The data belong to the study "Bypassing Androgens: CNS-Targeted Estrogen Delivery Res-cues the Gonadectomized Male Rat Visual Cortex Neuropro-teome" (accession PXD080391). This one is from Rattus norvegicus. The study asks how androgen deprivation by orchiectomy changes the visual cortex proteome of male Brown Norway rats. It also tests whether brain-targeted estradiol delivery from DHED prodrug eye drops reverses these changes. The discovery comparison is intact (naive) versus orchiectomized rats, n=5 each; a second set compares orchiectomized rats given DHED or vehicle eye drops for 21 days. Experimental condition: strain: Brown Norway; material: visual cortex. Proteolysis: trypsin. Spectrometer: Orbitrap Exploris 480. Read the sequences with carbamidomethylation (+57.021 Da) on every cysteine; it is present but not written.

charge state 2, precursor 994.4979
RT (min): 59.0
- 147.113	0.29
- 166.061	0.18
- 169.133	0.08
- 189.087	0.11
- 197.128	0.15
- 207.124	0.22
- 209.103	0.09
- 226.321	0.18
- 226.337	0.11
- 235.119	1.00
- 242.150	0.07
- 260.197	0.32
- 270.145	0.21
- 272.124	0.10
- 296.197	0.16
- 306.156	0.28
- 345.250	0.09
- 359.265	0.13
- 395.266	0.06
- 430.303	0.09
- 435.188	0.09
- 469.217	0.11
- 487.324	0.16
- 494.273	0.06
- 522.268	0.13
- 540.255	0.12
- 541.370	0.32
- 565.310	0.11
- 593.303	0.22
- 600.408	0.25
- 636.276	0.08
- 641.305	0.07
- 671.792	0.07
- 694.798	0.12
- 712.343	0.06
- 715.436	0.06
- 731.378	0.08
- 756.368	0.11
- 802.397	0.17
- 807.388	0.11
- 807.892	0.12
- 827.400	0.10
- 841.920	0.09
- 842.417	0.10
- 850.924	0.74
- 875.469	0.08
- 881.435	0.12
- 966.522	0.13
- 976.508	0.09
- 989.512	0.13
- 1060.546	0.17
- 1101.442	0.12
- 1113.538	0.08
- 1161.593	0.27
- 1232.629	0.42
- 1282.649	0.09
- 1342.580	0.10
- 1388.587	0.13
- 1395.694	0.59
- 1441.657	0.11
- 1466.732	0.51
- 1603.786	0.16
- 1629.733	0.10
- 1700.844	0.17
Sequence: STVPHAYATANCDLGAVLK 0.99
Mods: only the fixed ones | Formula: C86H138N24O28S | Monoisotopic mass: 1986.9833 Da | Bonds covered: 17 of 18 | Precursor neutral mass: 1986.981 Da | Stretches of unproven order: S1-T2
Fragment assignments:
147.113	y1+
169.133	VP-CO internal
189.087	b2+
197.128	VP internal
207.124	PH-CO internal
209.103	HA internal
235.119	PH internal
242.150	LGA internal
260.197	y2+
270.145	b3-H2O+
306.156	PHA internal
359.265	y3+
430.303	y4+
469.217	PHAY internal
487.324	y5+
494.273	a5+
522.268	b5+
540.255	PHAYA internal
565.310	a6+
593.303	b6+
600.408	y6+
641.305	PHAYAT internal
694.798	b13++
715.436	y7+
756.368	b7+
802.397	y15++
827.400	b8+
841.920	y16-H2O++
842.417	y16-NH3++
850.924	y16++
875.469	y8+
989.512	y9+
1060.546	y10+
1113.538	b11+
1161.593	y11+
1232.629	y12+
1388.587	b13+
1395.694	y13+
1466.732	y14+
1603.786	y15+
1629.733	b16+
1700.844	y16+